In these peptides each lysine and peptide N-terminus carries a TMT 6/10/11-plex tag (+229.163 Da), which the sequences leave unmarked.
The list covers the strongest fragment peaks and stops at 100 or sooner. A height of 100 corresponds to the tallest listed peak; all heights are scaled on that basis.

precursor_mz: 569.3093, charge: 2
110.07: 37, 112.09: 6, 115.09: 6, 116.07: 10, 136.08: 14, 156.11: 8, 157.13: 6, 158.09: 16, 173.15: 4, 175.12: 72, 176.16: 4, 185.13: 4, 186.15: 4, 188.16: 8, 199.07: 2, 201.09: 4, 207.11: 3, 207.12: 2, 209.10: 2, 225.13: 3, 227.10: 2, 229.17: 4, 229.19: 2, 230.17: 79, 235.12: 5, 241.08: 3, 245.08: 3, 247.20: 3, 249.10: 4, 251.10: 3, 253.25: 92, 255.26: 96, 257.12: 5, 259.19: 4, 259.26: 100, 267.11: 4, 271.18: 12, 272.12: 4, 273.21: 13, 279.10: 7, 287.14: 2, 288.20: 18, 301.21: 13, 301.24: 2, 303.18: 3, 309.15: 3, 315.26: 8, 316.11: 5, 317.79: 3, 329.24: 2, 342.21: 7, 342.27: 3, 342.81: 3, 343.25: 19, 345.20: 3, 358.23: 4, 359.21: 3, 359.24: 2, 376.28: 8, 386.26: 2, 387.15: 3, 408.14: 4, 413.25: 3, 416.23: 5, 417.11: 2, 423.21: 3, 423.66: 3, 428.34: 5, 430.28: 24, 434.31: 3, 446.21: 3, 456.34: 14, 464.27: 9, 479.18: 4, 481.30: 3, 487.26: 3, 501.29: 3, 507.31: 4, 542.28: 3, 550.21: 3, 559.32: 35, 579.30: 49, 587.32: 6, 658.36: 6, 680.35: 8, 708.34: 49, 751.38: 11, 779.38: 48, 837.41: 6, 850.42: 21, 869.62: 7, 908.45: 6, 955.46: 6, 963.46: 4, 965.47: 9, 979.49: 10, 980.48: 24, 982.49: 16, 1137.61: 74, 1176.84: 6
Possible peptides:
* AYDEAALR | very high
Modifications: only the fixed ones
Elemental formula: C47[13C]4H81N12[15N]O16
Theoretical neutral mass: 1136.6029 Da
Precursor mass error: +1.0 ppm
Cleavages seen: 7 of 7
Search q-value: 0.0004
Measured neutral mass: 1136.604 Da
Residues whose order the peaks leave open: none
Peak annotations:
y1: 175.12
y2: 288.20
y3: 359.24
y4: 430.28
y5: 559.32
y7: 837.41
b1: 301.21
b2: 464.27
b3: 579.30
b4: 708.34
b5: 779.38
b6: 850.42
y1-17: 158.09
y2-17: 271.18
y3-17: 342.21
y4-17: 413.25
a1: 273.21
a4: 680.35
a5: 751.38
parent: 1137.61
EAA internal: 272.12
DEA internal: 316.11
DEAA internal: 387.15
YDE internal: 408.14
YDEA internal: 479.18
imm. R-17: 112.09
imm. Y: 136.08
cleaved tag: 230.17

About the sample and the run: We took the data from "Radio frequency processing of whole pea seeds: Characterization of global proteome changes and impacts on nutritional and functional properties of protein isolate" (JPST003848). Sample organism: Lathyrus oleraceus subsp. oleraceus. Cleavage enzyme: trypsin. Data were collected on Q Exactive.